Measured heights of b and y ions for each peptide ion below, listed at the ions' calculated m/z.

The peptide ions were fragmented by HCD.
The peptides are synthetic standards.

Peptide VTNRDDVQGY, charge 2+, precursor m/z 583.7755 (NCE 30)
182.081/65 = y1
201.123/11 = b2
239.103/94 = y2
351.164/12 = b6²⁺
367.161/18 = y3
400.698/8 = b7²⁺
464.728/8 = b8²⁺
471.267/3 = b4
493.239/7 = b9²⁺
586.294/4 = b5
701.321/87 = b6
800.390/100 = b7
852.385/3 = y7
928.448/100 = b8
966.428/11 = y8
985.470/29 = b9
1067.475/9 = y9

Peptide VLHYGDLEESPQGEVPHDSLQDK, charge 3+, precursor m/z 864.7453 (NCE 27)
147.113/5 = y1
213.160/2 = b2
262.140/7 = y2
350.219/39 = b3
390.198/4 = y3
421.704/6 = y7²⁺
464.232/2 = b8²⁺
470.230/56 = y8²⁺
503.282/3 = y4
513.282/13 = b4
519.764/8 = y9²⁺
528.753/1 = b9²⁺
570.303/4 = b5
572.269/4 = b10²⁺
590.314/9 = y5
612.796/5 = y11²⁺
684.825/5 = b12²⁺
685.330/13 = b6
705.341/12 = y6
713.336/11 = b13²⁺
725.352/36 = y13²⁺
768.868/13 = y14²⁺
777.857/16 = b14²⁺
798.414/9 = b7
827.391/7 = b15²⁺
833.389/8 = y15²⁺
842.400/7 = y7
897.911/4 = y16²⁺
927.457/13 = b8
939.453/100 = y8
944.447/2 = b17²⁺
954.453/7 = y17²⁺
1001.961/3 = b18²⁺
1011.966/4 = y18²⁺
1038.521/11 = y9
1040.477/24 = y19²⁺
1056.500/16 = b9
1122.009/29 = y20²⁺
1143.532/31 = b10
1166.048/2 = b21²⁺
1167.564/3 = y10
1190.538/8 = y21²⁺
1223.562/4 = b22²⁺
1224.585/17 = y11
1368.643/4 = b12
1449.697/7 = y13
1536.729/2 = y14
1554.707/7 = b14
1653.776/9 = b15

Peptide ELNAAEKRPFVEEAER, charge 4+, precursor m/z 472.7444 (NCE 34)
175.119/81 = y1
188.103/6 = y3²⁺
243.134/2 = b2
304.162/48 = y2
357.177/4 = b3
375.199/100 = y3
487.588/15 = y12³⁺
504.241/88 = y4
511.267/19 = y13³⁺
549.281/11 = y14³⁺
566.791/12 = y9²⁺
586.976/2 = y15³⁺
630.838/32 = y10²⁺
633.284/42 = y5
692.865/2 = b12²⁺
695.360/29 = y11²⁺
730.878/47 = y12²⁺
732.352/7 = y6
766.397/12 = y13²⁺
823.418/3 = y14²⁺
976.473/6 = y8

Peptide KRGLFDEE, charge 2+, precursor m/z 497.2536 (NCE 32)
148.060/55 = y1
277.103/5 = y2
285.203/7 = b2
301.692/4 = b5²⁺
342.225/4 = b3
359.206/53 = b6²⁺
392.130/4 = y3
423.727/29 = b7²⁺
455.309/17 = b4
602.377/38 = b5
717.404/100 = b6
846.447/41 = b7
865.405/4 = y7

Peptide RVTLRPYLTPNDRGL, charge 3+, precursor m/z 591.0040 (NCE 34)
132.102/11 = y1
189.123/18 = y2
256.177/4 = b2
313.708/62 = b5²⁺
336.177/20 = y6²⁺
345.224/73 = y3
357.224/9 = b3
386.701/7 = y7²⁺
443.767/9 = b7²⁺
460.251/2 = y4
470.309/18 = b4
500.309/11 = b8²⁺
550.832/49 = b9²⁺
573.301/4 = y10²⁺
574.294/11 = y5
626.410/4 = b5
651.352/2 = y11²⁺
656.380/24 = b11²⁺
671.347/80 = y6
707.894/7 = y12²⁺
713.894/100 = b12²⁺
758.418/29 = y13²⁺
772.395/42 = y7
807.952/33 = y14²⁺
885.479/20 = y8
1048.542/4 = y9
1145.595/31 = y10

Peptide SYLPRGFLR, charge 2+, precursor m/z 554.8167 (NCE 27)
175.119/96 = y1
251.103/100 = b2
288.203/2 = y2
364.187/20 = b3
373.227/32 = y6²⁺
429.769/15 = y7²⁺
492.293/16 = y4
511.301/4 = y8²⁺
617.341/9 = b5
745.447/9 = y6
821.430/6 = b7
934.515/50 = b8

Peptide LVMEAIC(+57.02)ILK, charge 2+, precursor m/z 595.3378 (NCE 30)
147.113/7 = y1
213.160/46 = b2
260.197/4 = y2
344.200/2 = b3
373.281/4 = y3
473.243/1 = b4
489.262/11 = y8²⁺
533.312/13 = y4
544.280/2 = b5
646.396/11 = y5
717.433/36 = y6
846.475/38 = y7
977.516/100 = y8
1076.584/8 = y9

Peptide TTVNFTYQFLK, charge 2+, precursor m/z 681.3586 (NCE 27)
147.113/12 = y1
203.103/46 = b2
260.197/8 = y2
302.171/5 = b3
407.265/14 = y3
416.214/11 = b4
473.755/2 = y7²⁺
530.777/4 = y8²⁺
535.324/10 = y4
563.282/7 = b5
580.311/9 = y9²⁺
630.835/2 = y10²⁺
664.330/3 = b6
698.387/26 = y5
799.435/58 = y6
946.503/54 = y7
955.452/1 = b8
1060.546/100 = y8
1159.615/52 = y9
1260.662/2 = y10

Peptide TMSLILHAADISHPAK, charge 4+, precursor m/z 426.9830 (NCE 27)
147.113/10 = y1
218.150/7 = y2
226.634/3 = y4²⁺
233.095/22 = b2
270.150/4 = y5²⁺
315.203/67 = y3
320.127/3 = b3
326.692/8 = y6²⁺
349.517/7 = y10³⁺
384.206/3 = y7²⁺
387.212/7 = y11³⁺
419.725/4 = y8²⁺
424.907/11 = y12³⁺
452.262/7 = y4
455.243/7 = y9²⁺
462.602/12 = y13³⁺
491.612/18 = y14³⁺
523.773/100 = y10²⁺
527.273/5 = b10²⁺
535.292/1 = y15³⁺
539.294/22 = y5
580.315/51 = y11²⁺
636.857/85 = y12²⁺
652.378/12 = y6
693.399/15 = y13²⁺
736.915/20 = y14²⁺
767.405/13 = y7
838.442/23 = y8
909.479/35 = y9
1046.538/9 = y10
1159.622/2 = y11

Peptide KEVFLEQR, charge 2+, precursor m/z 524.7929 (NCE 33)
175.119/9 = y1
258.145/9 = b2
303.178/28 = y2
357.213/11 = b3
432.220/10 = y3
504.282/3 = b4
545.304/24 = y4
617.366/2 = b5
692.373/68 = y5
746.408/2 = b6
791.441/100 = y6
920.484/87 = y7

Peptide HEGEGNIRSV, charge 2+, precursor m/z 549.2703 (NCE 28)
205.118/2 = y2
267.109/63 = b2
324.130/3 = b3
361.219/3 = y3
447.215/7 = b8²⁺
453.173/7 = b4
474.303/2 = y4
480.741/1 = y9²⁺
490.731/4 = b9²⁺
588.346/2 = y5
624.237/2 = b6
645.368/15 = y6
737.321/3 = b7
774.410/6 = y7
831.432/100 = y8
960.474/61 = y9

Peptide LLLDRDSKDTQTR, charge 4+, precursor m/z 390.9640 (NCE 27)
175.119/3 = y1
227.175/7 = b2
276.167/5 = y2
369.523/6 = y9³⁺
374.701/4 = y6²⁺
404.225/8 = y3
407.865/5 = y10³⁺
418.217/37 = y7²⁺
445.560/100 = y11³⁺
483.255/68 = y12³⁺
505.273/21 = y4
553.781/4 = y9²⁺
611.295/20 = y10²⁺
620.300/32 = y5
667.837/15 = y11²⁺